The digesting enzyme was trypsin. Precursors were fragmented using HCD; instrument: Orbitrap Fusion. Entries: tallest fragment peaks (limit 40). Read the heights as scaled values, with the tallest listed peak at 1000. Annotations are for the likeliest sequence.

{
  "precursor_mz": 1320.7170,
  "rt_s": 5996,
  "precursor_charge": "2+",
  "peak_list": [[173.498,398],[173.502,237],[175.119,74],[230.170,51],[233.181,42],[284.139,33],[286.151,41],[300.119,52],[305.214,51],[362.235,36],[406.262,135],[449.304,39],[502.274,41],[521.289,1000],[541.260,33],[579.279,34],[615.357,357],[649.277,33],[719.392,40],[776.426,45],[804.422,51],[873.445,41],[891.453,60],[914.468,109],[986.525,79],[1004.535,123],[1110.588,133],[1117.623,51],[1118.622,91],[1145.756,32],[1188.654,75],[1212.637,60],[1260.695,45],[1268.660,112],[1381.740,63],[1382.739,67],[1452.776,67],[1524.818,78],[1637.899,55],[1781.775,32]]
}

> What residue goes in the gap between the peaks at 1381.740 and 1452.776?
It works out to 71.036, which fits alanine (A) (residue mass 71.037).

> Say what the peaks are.
175.12: y1 +R
502.27: y4 +QAQ
615.36: y5 +L
914.47: y8 +PSD
1110.59: y10 +PV
1268.66: y12 +GT
1381.74: y13 +L
1452.78: y14 +A
406.26: b1 +[TMTpro]-T
521.29: b2 +D
804.42: b4 +PW
891.45: b5 +S
1004.54: b6 +L
1117.62: b7 +L
1188.65: b8 +A
286.15: y2-NH3
873.45: b5-H2O
986.53: b6-H2O
776.43: a4
284.14: int. PW
300.12: int. PSD
541.26: int. PSDLQ
305.21: tag ion
1382.74: y13 isotope

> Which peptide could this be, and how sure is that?
[TMTpro]-TDPWSLLAALGTPVPSDLQAQR - 99%

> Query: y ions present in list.
y1, y4, y5, y8, y10, y12, y13 and y14.

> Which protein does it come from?
SKI2 subunit of superkiller complex (Skic2, A0ABK0KVJ4), residues 85 to 106; the same sequence is also encoded elsewhere (other genes: 1).